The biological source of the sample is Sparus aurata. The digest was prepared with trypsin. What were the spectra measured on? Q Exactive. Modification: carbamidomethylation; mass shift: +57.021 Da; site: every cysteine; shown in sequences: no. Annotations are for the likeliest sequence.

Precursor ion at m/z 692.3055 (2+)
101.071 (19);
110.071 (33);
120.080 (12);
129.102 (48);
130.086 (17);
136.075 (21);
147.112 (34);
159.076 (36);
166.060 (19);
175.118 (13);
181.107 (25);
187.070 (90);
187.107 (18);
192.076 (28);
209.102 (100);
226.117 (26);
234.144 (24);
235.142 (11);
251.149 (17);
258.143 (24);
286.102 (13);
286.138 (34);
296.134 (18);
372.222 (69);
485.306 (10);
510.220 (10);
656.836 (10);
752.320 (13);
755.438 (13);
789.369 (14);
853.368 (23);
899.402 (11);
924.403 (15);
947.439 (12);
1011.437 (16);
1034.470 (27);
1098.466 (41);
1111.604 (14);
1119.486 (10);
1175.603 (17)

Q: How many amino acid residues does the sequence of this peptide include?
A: Its length is 13 residues.

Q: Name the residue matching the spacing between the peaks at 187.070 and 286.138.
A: A gap of 99.068 fits valine (V), residue mass 99.068.

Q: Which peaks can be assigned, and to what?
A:
mz,ion
147.11,y1
234.14,y2
510.22,y4
752.32,y6
853.37,y7
924.40,y8
1011.44,y9
1098.47,y10
187.07,b2
286.14,b3
129.10,y1-H2O
130.09,y1-NH3
789.37,y7-CH4SO
947.44,y9-CH4SO
1034.47,y10-CH4SO
159.08,a2
258.14,a3
101.07,Q immonium

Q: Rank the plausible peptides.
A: DAVSSATNQM[Oxidation]ESK - firm
Likely also present: AHSSM[Oxidation]VGVNLPQK, charge 2, m/z 692.36; its peaks: b2 209.10, b3 296.13, y3 372.22, y4 485.31, y7 755.44, b9 899.40, y11 1175.60